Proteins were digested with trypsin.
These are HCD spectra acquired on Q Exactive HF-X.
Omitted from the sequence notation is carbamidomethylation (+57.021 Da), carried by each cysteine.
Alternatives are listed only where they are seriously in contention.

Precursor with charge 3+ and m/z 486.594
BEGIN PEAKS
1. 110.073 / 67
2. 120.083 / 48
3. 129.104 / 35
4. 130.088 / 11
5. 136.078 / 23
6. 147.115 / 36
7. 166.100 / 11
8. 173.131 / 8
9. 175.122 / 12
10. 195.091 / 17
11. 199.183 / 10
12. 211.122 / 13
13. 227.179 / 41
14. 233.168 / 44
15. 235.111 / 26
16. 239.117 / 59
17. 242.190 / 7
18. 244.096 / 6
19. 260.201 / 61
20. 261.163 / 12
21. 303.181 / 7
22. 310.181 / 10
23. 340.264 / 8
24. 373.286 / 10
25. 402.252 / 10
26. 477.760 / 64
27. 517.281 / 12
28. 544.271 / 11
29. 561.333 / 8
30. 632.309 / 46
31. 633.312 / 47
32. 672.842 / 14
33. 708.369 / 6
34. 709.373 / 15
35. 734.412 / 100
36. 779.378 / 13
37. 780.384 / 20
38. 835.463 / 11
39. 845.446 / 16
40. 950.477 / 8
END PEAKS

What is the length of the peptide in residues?
Length: 12 residues.

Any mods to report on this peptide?
Negative.

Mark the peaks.
| m/z | ion |
|---|---|
| 147.115 | y1 +K |
| 310.181 | y2 +Y |
| 950.477 | y7 |
| 544.271 | y8++ +H |
| 672.842 | y11++ +SGL |
| 709.373 | b7 |
| 129.104 | y1-H2O |
| 130.088 | y1-NH3 |
| 173.131 | a2 |
| 110.073 | imm H |
| 136.078 | imm Y |

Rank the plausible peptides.
ISGLHSNIYYYK, probability 99%

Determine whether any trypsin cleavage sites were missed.
No.

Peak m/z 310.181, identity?
Peak at m/z 310.181, assigned y2: the last 2 residues (YK), charge 1+.